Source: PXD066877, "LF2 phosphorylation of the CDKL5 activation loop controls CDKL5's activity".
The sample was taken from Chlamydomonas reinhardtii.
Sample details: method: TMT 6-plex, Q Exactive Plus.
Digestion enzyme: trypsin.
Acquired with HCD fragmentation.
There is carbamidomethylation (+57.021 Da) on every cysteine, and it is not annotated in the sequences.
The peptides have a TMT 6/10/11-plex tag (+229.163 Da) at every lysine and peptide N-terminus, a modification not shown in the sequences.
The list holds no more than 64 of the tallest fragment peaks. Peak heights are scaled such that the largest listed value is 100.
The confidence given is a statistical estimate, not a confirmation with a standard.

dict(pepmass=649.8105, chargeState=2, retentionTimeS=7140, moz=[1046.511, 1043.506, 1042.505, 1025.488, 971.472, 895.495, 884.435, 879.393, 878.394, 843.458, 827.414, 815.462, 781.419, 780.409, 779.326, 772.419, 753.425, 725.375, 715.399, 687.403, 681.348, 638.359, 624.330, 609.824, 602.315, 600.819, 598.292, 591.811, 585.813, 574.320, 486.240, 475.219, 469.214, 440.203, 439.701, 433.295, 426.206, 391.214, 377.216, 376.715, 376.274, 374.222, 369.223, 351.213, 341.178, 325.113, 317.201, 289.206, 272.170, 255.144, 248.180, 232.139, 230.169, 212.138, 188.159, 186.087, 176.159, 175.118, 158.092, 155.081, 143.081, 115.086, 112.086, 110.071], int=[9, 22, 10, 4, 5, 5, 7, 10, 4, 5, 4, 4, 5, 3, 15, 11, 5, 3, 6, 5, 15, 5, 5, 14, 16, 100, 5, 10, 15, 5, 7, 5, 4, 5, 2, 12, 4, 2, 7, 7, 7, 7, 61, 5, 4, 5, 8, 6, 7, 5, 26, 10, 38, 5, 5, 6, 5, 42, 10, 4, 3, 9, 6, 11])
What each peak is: {"175.118": "y_1 +R", "232.139": "y_2 +G", "317.201": "b_1 +S", "374.222": "b_2 +G", "602.315": "b_4 +PM", "715.399": "b_5 +L", "772.419": "b_6 +G", "843.458": "b_7 +A", "158.092": "y_1-NH3", "486.240": "y_6-H3PO4", "827.414": "y_9-H3PO4", "884.435": "y_10-H3PO4", "289.206": "a_1", "574.320": "a_4", "687.403": "a_5", "815.462": "a_7", "600.819": "precursor-H3PO4^2", "186.087": "int. GAG", "112.086": "imm. R-NH3", "230.169": "intact tag"}
Peptide: SGPMLGAGS[+79.9663]GR - 0.99
Mods: phosphorylation on S9; Molecular formula: C47[13C]4H89N15[15N]O19PS; Calculated monoisotopic mass: 1297.6053 Da; Explained intensity: 44%; Bonds covered: 8 of 10; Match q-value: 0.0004; Protein: Spermatogenesis-associated protein 17 (CHLRE_11g482300v5, A0A2K3D8V0); Organism: Chlamydomonas reinhardtii; Residues the ladder does not order: P3-M4, G8-S9